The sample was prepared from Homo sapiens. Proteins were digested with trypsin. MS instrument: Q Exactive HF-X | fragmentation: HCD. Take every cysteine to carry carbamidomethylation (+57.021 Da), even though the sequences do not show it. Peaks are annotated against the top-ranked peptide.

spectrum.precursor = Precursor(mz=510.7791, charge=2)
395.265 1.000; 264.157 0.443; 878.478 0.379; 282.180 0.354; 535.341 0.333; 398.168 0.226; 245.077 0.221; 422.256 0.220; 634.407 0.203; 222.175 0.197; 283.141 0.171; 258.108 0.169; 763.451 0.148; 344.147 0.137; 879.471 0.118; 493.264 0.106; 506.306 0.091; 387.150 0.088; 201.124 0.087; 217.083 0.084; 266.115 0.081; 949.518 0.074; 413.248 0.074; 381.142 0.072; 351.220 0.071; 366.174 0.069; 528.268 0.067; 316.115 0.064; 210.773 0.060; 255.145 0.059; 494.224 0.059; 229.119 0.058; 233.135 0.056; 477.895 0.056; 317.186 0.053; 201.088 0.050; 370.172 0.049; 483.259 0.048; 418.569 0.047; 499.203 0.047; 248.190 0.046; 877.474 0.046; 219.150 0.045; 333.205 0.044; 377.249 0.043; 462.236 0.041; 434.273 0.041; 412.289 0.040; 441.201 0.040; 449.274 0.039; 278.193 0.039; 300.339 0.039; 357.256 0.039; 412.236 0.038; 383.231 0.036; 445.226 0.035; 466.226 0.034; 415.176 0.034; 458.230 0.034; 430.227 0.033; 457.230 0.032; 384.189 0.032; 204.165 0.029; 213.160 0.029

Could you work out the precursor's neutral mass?
A neutral mass of 1019.544 Da follows from (m/z − 1.00728) × 2.

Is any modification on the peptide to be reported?
Yes. Modification entry: a SILAC label on K10.

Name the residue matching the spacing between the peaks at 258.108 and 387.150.
Between the peaks lies a gap of 129.042, matching glutamate (E), for which the residue mass is 129.043.

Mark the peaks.
878.48 → y8+
535.34 → y5+
422.26 → y4+
634.41 → y6+
222.18 → y2+
258.11 → b3+
763.45 → y7+
344.15 → int. DEV
387.15 → b4+
949.52 → y9+
351.22 → y3+
316.12 → int. ADE
333.21 → y3-H2O+
457.23 → int. DEVL
204.17 → y2-H2O+

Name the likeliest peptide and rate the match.
AADEVLAEAK[Label:2H(4)]
Reliability: 0.99

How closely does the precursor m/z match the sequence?
Theoretical m/z = 510.7791, thus error = 0.0 ppm.